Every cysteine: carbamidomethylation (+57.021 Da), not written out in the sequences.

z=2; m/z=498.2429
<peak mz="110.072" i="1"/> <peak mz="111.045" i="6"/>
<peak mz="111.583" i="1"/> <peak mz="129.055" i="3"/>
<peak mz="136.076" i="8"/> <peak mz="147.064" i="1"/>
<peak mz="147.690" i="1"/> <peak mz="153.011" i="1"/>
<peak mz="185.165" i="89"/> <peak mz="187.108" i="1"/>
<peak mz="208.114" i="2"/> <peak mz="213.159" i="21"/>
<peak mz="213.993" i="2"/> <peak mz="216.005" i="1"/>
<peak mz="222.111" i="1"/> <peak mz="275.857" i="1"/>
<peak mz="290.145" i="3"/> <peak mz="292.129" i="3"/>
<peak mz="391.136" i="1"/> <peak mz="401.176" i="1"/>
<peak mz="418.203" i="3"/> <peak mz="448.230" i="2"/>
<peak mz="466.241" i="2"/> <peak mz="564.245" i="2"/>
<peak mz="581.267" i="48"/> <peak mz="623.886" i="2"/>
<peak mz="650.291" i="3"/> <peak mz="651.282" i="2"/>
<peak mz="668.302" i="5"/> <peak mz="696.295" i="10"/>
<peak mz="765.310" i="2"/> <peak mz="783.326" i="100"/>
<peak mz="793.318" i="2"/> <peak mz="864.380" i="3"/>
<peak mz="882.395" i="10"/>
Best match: IVSDYQRD
Confidence in the match: 0.99
Modified residues: none | Formula: C42H66N12O16 | Theoretical neutral mass: 994.4720 Da | Share of listed intensity explained: 89% | Taxon: Homo sapiens | Precursor neutral mass: 994.471 Da | Stretches of unproven order: R7-D8
Peak assignments: 290.145 (y2) | 418.203 (y3) | 581.267 (y4) | 696.295 (y5) | 783.326 (y6) | 882.395 (y7) | 213.159 (b2) | 401.176 (y3-NH3) | 564.245 (y4-NH3) | 765.310 (y6-H2O) | 864.380 (y7-H2O) | 185.165 (a2) | 187.108 (int. VS) | 292.129 (int. YQ) | 448.230 (int. YQR) | 136.076 (Imm-Y)

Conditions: organism=Homo sapiens. Peptide fragmentation: HCD.